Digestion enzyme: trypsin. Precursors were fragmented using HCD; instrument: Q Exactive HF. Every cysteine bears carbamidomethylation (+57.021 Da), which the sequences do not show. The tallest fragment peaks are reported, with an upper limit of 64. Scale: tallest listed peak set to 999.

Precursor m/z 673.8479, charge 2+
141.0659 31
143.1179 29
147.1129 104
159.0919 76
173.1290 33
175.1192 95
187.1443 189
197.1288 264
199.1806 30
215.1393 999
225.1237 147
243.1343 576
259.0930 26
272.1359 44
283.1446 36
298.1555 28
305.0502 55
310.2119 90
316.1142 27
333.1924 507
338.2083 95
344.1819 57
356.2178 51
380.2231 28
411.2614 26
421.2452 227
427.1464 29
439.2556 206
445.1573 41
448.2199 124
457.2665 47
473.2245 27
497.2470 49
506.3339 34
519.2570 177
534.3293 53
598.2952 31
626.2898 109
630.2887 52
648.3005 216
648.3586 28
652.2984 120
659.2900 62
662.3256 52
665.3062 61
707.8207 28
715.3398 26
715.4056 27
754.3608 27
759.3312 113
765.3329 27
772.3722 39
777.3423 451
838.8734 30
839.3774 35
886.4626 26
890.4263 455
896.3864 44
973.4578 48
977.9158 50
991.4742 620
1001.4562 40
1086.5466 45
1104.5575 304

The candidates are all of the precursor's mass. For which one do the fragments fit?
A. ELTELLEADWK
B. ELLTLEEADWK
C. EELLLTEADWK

Chosen: B (ELLTLEEADWK). b and y ions that find a matching peak: 9 for A, 12 for B and 6 for C.

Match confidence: 99%
Peak assignments: [(147.1129, "y1"), (333.1924, "y2"), (448.2199, "y3"), (519.2570, "y4"), (648.3005, "y5"), (777.3423, "y6"), (890.4263, "y7"), (991.4742, "y8"), (1104.5575, "y9"), (243.1343, "b2"), (356.2178, "b3"), (457.2665, "b4"), (630.2887, "y5-H2O"), (759.3312, "y6-H2O"), (973.4578, "y8-H2O"), (1086.5466, "y9-H2O"), (225.1237, "b2-H2O"), (338.2083, "b3-H2O"), (439.2556, "b4-H2O"), (215.1393, "a2"), (259.0930, "internal EE"), (316.1142, "internal EAD"), (344.1819, "internal TLE"), (445.1573, "internal EEAD"), (473.2245, "internal TLEE"), (159.0919, "imm(W)")]